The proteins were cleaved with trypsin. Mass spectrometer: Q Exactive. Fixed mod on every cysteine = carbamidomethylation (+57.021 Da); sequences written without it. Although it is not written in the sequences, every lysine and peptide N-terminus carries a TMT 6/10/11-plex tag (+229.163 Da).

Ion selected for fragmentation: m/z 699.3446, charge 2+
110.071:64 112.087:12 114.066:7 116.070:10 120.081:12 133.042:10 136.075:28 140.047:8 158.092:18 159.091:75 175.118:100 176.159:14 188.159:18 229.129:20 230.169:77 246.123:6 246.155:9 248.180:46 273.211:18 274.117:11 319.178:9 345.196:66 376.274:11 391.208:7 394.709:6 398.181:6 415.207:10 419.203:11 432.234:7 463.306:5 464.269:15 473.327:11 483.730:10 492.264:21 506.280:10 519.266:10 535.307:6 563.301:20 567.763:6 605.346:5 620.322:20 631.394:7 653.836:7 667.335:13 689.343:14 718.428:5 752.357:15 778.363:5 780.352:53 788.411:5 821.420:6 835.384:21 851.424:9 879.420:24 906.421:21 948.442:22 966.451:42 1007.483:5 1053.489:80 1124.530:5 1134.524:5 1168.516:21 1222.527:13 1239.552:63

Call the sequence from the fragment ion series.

In neutral form, the 2+ precursor at m/z 699.3446 has a mass of 1396.675 Da.

The y-ion series, read from the C-terminus, with a start of 19.018 (water plus a proton):
y1 175.118: +156.100 = R
y2 246.155: +71.037 = A
y3 432.234: +186.079 = W
y4 519.266: +87.032 = S
y6 778.363: +259.097 = perhaps C(+57.02) + V, or M + Q (order unknown)
y7 835.384: +57.021 = G
y8 906.421: +71.037 = A
y9 1053.489: +147.068 = F
Subtract the last y ion from the whole peptide (MH+): 344.19 = D with the terminal +229.16

The b ions, taken from the N-terminus, build up from a proton (1.007):
b1 345.196: +344.189 = D with the terminal +229.16
b2 492.264: +147.068 = F
b3 563.301: +71.037 = A
b4 620.322: +57.021 = G
b5 780.352: +160.030 = C(+57.02)
b6 879.420: +99.068 = V
b7 966.451: +87.031 = S
Step from the final b ion to the whole peptide (MH+ - H2O): 413.22 = an unassigned stretch

Calculated mass 1396.676 Da; matched peptide DFAGCVSWAR.

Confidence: 99%
Interpreted peaks: 175.118 = y1, 246.155 = y2, 432.234 = y3, 519.266 = y4, 778.363 = y6, 835.384 = y7, 906.421 = y8, 1053.489 = y9, 345.196 = b1, 492.264 = b2, 563.301 = b3, 620.322 = b4, 780.352 = b5, 879.420 = b6, 966.451 = b7, 158.092 = y1-17, 229.129 = y2-17, 415.207 = y3-17, 948.442 = b7-18, 1134.524 = b8-18, 464.269 = a2, 535.307 = a3, 752.357 = a5, 851.424 = a6, 246.123 = internal-SW-28, 274.117 = internal-SW, 112.087 = immonium R-17, 120.081 = immonium F, 133.042 = immonium C(cam), 159.091 = immonium W, 230.169 = cleaved tag